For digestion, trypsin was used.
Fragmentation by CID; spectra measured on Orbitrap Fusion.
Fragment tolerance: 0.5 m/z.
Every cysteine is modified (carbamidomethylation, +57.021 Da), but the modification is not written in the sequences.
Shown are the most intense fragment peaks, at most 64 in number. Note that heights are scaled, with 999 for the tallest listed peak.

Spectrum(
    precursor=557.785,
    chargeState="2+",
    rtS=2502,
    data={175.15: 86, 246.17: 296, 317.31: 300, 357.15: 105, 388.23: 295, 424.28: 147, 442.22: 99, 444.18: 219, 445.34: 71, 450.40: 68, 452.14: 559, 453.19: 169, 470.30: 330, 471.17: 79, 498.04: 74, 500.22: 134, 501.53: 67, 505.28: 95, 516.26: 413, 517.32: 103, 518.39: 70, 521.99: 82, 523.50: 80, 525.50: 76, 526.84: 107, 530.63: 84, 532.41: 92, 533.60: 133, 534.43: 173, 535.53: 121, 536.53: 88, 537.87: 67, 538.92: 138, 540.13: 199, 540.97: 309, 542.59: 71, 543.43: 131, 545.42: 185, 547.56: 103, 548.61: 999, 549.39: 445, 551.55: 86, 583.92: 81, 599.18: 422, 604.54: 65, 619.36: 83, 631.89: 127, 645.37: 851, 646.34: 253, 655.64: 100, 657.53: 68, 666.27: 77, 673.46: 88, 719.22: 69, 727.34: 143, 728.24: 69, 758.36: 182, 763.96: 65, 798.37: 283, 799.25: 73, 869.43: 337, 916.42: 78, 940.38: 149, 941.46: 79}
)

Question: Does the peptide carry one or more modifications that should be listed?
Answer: Yes, it has cyclisation to pyroglutamate on the N-terminus.

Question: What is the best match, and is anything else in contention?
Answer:
1) (pyro)-QTGSIEQAAAR (firm, 99%)

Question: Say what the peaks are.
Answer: 175.15 y1; 246.17 y2; 317.31 y3; 357.15 b4; 388.23 y4; 442.22 a5; 452.14 y9++ or b5-H2O; 470.30 b5; 471.17 b5 isotope; 516.26 y5; 517.32 y5 isotope; 548.61 precursor-H2O++; 599.18 b6; 645.37 y6; 646.34 y6 isotope; 727.34 b7; 728.24 b7 isotope; 758.36 y7; 798.37 b8; 799.25 b8 isotope; 869.43 b9; 940.38 b10; 941.46 b10 isotope